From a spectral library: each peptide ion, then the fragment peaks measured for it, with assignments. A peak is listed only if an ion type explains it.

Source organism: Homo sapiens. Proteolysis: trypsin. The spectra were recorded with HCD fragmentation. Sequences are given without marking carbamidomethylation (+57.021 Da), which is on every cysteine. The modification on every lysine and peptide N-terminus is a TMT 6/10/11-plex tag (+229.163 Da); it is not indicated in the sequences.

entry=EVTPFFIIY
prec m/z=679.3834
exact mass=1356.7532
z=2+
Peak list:
120.081;92 imm(F)
136.076;11 imm(Y)
182.081;6 y1
217.135;4 internal PF-CO
230.170;24 cleaved tag
245.128;2 internal PF
295.166;6 y2
331.219;3 a1
359.213;16 b1
392.197;3 internal PFF
430.287;4 a2
458.281;19 b2
531.333;4 a3
541.319;15 b3-H2O
559.329;59 b3
628.390;2 a4
638.370;3 b4-H2O
656.378;3 b4
775.455;28 a5
803.451;100 b5
922.524;35 a6
950.518;48 b6
1035.607;3 a7
1063.607;4 b7
$$$$
Conf.: firm

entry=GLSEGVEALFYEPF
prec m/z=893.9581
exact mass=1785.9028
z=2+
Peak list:
120.081;56 imm(F)
136.076;61 imm(Y)
166.086;12 y1
201.123;8 internal LS
229.117;7 internal VE
230.170;35 cleaved tag
263.139;100 y2
293.115;9 internal YE
400.277;14 b2
588.356;7 a4
616.351;18 b4
673.373;38 b5
772.442;33 b6
901.484;47 b7
944.531;8 a8
972.521;99 b8
1085.605;42 b9
1232.675;17 b10
$$$$
Conf.: firm

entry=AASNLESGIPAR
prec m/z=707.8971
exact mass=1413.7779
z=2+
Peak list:
112.087;8 imm(R-NH3)
141.102;15 internal PA-CO
145.061;3 internal SG
157.109;4 y1-H2O
158.093;10 y1-NH3
169.097;19 internal PA
175.119;73 y1
228.133;4 internal NL
229.129;16 y2-NH3
230.170;100 cleaved tag
246.156;4 y2
273.212;32 a1
301.207;41 b1
326.182;72 y3-NH3
343.209;41 y3
344.250;11 a2
357.178;4 internal NLE
372.244;27 b2
431.282;5 a3
439.268;3 y4-NH3
456.291;7 y4
459.276;17 b3
513.315;7 y5
555.309;3 b4-H2O
573.320;45 b4
582.339;3 y6-H2O
600.347;50 y6
658.411;10 a5
686.403;37 b5
698.890;22 parent-H2O++
729.389;15 y7
787.449;7 a6
815.446;34 b6
842.474;10 y8
884.472;4 b7-H2O
902.479;28 b7
931.507;7 a8
939.490;7 y9-NH3
941.489;16 b8-H2O
942.477;3 b8-NH3
956.515;11 y9
959.500;82 b8
1043.548;27 y10
1044.591;22 a9
1072.581;34 b9
1114.587;41 y11
$$$$
Conf.: firm

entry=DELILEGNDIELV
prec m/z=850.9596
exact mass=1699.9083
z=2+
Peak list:
118.086;6 y1
230.170;18 cleaved tag
287.099;11 internal GND
300.156;4 internal LEG
345.197;8 b1
416.141;8 internal EGND
446.246;4 a2
474.240;25 b2
559.330;6 a3
587.325;63 b3
672.411;12 a4
700.408;100 b4
785.501;4 a5
813.492;61 b5
942.537;29 b6
999.555;11 b7
1113.603;4 b8
1211.604;3 b9-NH3
1228.625;39 b9
$$$$
Conf.: firm

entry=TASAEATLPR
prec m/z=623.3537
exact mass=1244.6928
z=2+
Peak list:
112.087;11 imm(R-NH3)
158.092;17 y1-NH3
175.119;50 y1
230.170;100 cleaved tag
255.145;49 y2-NH3
272.171;31 y2
303.223;10 a1
331.217;16 b1
359.158;3 internal ASAE
368.230;5 y3-NH3
374.261;4 a2
385.257;5 y3
402.257;9 b2
486.304;4 y4
489.288;9 b3
557.341;25 y5
560.326;12 b4
614.347;13 parent-H2O++
661.376;6 a5
686.382;4 y6
689.367;42 b5
732.411;4 a6
757.425;6 y7
760.405;33 b6
833.460;8 a7
843.443;21 b7-H2O
861.452;45 b7
915.491;19 y9
946.536;5 a8
956.534;6 b8-H2O
974.543;9 b8
$$$$
Conf.: firm